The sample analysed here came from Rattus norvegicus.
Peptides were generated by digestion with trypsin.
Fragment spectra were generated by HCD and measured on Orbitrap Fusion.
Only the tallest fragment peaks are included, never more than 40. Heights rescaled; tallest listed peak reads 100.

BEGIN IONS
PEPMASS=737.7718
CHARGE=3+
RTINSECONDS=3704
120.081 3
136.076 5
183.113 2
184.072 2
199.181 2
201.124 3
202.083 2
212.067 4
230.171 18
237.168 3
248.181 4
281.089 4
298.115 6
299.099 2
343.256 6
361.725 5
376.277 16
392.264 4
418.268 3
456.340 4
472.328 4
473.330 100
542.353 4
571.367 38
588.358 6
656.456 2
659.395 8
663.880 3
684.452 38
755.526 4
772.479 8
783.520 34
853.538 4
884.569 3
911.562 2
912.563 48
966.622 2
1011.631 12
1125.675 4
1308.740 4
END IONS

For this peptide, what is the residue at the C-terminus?
K, that is, lysine.

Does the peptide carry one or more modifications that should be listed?
The answer is yes: a TMT 6/10/11-plex tag on the N-terminus and a TMT 6/10/11-plex tag on K16.

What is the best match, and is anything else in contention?
[TMT6plex]-LLDLVEVNNSILADPK[TMT6plex] - firm

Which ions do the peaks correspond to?
- 183.113: int SI-H2O
- 184.072: int NS-H2O
- 201.124: int SI
- 202.083: int NS
- 230.171: intact tag
- 237.168: y2^2
- 343.256: b1
- 376.277: y1
- 456.340: b2
- 473.330: y2
- 571.367: b3
- 588.358: y3
- 656.456: a4
- 659.395: y4
- 684.452: b4
- 755.526: a5
- 772.479: y5
- 783.520: b5
- 884.569: a6
- 912.563: b6
- 1011.631: b7
- 1125.675: b8
- 1308.740: b10-H2O

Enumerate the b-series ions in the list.
b1, b2, b3, b4, b5, b6, b7 and b8.

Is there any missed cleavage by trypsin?
No site was missed.